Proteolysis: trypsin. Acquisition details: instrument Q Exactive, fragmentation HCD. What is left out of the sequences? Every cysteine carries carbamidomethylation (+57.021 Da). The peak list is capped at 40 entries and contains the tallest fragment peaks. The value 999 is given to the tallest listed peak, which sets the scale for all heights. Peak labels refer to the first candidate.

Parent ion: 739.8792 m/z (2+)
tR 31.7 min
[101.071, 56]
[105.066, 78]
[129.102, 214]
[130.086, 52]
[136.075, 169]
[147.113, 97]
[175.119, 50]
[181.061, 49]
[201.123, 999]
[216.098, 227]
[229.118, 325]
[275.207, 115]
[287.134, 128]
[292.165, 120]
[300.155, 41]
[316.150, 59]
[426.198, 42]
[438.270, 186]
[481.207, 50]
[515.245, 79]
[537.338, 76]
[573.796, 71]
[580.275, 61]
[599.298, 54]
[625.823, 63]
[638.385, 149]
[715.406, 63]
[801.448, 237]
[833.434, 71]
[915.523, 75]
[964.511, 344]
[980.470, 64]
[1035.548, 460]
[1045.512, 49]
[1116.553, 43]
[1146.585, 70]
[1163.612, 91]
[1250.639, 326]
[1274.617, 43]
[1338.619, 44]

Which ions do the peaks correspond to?
y1 147.113, y2 275.207, y3 438.270, y4 537.338, y5 638.385, y6 801.448, y7 964.511, y8 1035.548, y9 1163.612, y10 1250.639, y10(2+) 625.823, b2 229.118, b3 316.150, b5 515.245, y1-18 129.102, y1-17 130.086, y9-17 1146.585, y9-17(2+) 573.796, b4-18 426.198, a2 201.123, SQ internal 216.098, SQA internal 287.134, YK internal 292.165, imm(Q) 101.071, imm(Y) 136.075

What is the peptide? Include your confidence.
- DISQAYYTVYKK: near certain, 99%

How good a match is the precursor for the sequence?
The m/z calculates to 739.8799, so the error is -1.0 ppm.

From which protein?
Annexin A3 (ANXA3, P12429), residues 127 to 138.

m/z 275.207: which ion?
The peak at m/z 275.207 is y2: the last 2 residues (KK), charge 1+.

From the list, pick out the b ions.
b2, b3 and b5.